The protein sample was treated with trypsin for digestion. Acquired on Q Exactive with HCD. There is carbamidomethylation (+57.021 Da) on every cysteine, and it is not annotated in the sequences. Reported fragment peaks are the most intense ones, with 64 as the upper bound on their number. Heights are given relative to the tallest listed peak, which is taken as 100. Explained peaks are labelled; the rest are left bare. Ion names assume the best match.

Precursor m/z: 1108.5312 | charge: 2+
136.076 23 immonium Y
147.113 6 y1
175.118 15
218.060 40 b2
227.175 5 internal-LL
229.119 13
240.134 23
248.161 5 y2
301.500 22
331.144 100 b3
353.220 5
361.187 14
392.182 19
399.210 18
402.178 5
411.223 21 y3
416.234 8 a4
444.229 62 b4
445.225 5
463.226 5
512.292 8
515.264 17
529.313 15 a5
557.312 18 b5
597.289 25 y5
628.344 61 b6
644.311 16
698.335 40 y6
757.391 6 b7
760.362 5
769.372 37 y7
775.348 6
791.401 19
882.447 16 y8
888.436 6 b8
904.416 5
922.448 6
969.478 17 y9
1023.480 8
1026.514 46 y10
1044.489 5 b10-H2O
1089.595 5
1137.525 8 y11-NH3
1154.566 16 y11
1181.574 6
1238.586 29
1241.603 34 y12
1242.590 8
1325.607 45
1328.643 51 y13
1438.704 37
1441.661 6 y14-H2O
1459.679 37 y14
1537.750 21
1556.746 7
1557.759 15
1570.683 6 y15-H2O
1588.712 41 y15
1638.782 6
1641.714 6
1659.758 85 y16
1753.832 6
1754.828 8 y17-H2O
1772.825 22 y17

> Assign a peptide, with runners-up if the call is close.
GCLLIAEMSSQGSLATGEYTK, 99%

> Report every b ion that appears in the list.
b2, b3, b4, b5, b6, b7 and b8.

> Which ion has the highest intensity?
That peak, m/z 331.144, is b3: the first 3 residues (GCL), charge 1+.

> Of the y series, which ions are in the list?
y1, y2, y3, y5, y6, y7, y8, y9, y10, y11, y12, y13, y14, y15, y16 and y17.

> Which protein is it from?
Uridine 5'-monophosphate synthase (RCJMB04_1g10, Q5ZMR2, Gallus gallus), residues 361 to 381; the same sequence is also encoded elsewhere (other genes: 1).